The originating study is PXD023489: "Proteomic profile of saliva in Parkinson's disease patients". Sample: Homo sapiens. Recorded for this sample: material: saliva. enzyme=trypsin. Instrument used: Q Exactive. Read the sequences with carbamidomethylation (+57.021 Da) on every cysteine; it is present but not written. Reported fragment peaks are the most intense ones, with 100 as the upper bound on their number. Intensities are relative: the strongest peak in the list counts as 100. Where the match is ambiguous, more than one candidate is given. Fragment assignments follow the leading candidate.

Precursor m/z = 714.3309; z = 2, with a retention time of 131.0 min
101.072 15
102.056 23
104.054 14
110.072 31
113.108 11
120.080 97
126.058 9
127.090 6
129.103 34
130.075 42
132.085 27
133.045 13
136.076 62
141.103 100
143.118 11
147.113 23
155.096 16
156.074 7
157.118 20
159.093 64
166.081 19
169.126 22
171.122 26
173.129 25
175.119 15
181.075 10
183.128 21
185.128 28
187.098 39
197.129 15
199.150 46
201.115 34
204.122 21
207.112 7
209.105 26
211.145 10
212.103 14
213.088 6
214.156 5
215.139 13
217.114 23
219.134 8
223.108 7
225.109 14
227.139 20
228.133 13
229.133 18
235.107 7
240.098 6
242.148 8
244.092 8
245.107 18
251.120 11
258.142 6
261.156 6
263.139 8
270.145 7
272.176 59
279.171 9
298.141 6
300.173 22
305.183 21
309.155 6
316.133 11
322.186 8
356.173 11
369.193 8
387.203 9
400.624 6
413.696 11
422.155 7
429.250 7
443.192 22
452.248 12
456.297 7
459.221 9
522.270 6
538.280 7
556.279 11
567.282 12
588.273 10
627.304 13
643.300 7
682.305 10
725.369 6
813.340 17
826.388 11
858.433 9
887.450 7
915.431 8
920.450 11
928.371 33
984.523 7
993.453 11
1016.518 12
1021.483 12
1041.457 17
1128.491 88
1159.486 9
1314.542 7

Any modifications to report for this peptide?
Nope.

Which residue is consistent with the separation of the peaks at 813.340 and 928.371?
The residue matching the gap of 115.031 is aspartate (D), residue mass 115.027.

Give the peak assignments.
104.05 Imm-M, 120.08 Imm-F, 129.10 y1-H2O, 147.11 y1, 159.09 Imm-W, 272.18 a2, 300.17 b2, 305.18 y3, 369.19 b3-H2O, 387.20 b3, 452.25 y4, 567.28 y5, 682.31 y6, 813.34 y7, 928.37 y8, 1041.46 y9, 1128.49 y10

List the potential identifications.
IWSIDMDDFTGK - almost certain

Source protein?
Chitinase-3-like protein 2 (CHI3L2, Q15782), residues 359 to 370.

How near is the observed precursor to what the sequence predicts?
The calculated m/z comes out at 714.3292, for an error of +2.4 ppm.

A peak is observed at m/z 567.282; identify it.
The peak at m/z 567.282 is assigned to y5, which represents the last 5 residues (DFTGK), charge 1+.

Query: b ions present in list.
b2 and b3.